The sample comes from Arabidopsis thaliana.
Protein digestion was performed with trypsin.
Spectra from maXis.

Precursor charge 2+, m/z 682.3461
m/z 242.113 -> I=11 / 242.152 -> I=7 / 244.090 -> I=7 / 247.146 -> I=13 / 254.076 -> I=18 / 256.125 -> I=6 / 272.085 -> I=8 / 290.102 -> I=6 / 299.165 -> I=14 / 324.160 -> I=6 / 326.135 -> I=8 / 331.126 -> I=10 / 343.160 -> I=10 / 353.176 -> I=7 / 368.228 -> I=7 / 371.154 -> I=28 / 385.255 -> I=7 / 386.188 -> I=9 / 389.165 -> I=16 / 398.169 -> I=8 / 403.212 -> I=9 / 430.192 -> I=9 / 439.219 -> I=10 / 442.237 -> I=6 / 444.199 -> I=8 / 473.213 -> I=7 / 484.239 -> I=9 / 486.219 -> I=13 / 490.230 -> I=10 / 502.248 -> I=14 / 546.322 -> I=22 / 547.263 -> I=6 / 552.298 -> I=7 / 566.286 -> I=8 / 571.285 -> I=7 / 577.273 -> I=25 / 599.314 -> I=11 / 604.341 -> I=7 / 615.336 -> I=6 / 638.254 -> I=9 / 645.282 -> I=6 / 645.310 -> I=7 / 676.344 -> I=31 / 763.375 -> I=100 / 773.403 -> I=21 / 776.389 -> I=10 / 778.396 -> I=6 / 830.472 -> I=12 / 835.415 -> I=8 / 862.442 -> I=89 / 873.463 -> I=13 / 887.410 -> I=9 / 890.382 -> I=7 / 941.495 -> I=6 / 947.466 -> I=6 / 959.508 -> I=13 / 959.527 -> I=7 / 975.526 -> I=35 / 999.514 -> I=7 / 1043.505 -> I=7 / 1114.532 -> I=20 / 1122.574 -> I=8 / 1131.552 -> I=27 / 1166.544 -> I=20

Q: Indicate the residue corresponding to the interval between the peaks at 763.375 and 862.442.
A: Delta = 99.067; match: valine (V) (residue mass 99.068).

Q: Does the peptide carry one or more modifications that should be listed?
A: No, none to report.

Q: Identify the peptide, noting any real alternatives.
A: DSSVLVSVSSPMR 99%

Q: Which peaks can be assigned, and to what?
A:
272.09	b3-H2O
371.15	b4-H2O
386.19	y3-NH3
389.17	b4
403.21	y3
473.21	y4-NH3
484.24	b5-H2O
502.25	b5
577.27	y5
676.34	y6
763.38	y7
862.44	y8
975.53	y9

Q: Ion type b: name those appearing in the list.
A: b4 and b5.